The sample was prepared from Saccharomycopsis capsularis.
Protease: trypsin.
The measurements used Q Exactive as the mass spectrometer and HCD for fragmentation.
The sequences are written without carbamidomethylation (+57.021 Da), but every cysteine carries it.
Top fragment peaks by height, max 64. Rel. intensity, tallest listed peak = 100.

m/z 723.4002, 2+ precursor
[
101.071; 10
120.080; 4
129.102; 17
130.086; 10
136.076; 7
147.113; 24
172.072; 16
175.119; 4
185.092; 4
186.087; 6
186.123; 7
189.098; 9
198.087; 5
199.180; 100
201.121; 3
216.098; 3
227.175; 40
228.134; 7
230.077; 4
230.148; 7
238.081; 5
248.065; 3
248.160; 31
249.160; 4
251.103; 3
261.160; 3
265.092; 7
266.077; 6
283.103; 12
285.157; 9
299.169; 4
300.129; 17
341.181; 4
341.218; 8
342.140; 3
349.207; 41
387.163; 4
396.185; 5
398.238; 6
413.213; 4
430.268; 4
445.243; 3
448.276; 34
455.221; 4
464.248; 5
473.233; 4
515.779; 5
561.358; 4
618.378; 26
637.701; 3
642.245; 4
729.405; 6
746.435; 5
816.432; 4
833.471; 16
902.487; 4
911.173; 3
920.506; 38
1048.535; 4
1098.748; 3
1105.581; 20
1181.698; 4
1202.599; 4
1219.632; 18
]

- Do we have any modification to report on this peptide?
  No modifications to list.

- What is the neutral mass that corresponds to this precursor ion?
  Applying (m/z − 1.00728) × 2 yields 1444.786 Da.

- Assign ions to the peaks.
  101.071  imm(Q)
129.102  y1-H2O
130.086  y1-NH3
147.113  y1
172.072  int(NG)
186.087  int(GQ)
198.087  int(QS-H2O)
199.180  a2
201.121  int(VT)
216.098  int(QS)
227.175  b2
228.134  int(LN)
230.148  y2-H2O
248.160  y2
285.157  int(LNG)
299.169  int(QGI)
300.129  int(NGQ)
341.218  b3
349.207  y3
387.163  int(NGQS)
398.238  b4
413.213  int(LNGQ)
430.268  y4-H2O
448.276  y4
515.779  y10-H2O^2+
561.358  y5
618.378  y6
729.405  y7-NH3
746.435  y7
833.471  y8
902.487  y9-H2O
920.506  y9
1105.581  y11
1202.599  y12-NH3
1219.632  y12

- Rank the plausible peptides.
  LLNGQSSQGIVTTK
Certainty: 99%

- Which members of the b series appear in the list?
  b2, b3 and b4.

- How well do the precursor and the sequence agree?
  Referenced to the computed m/z of 723.4016, the error is -1.9 ppm.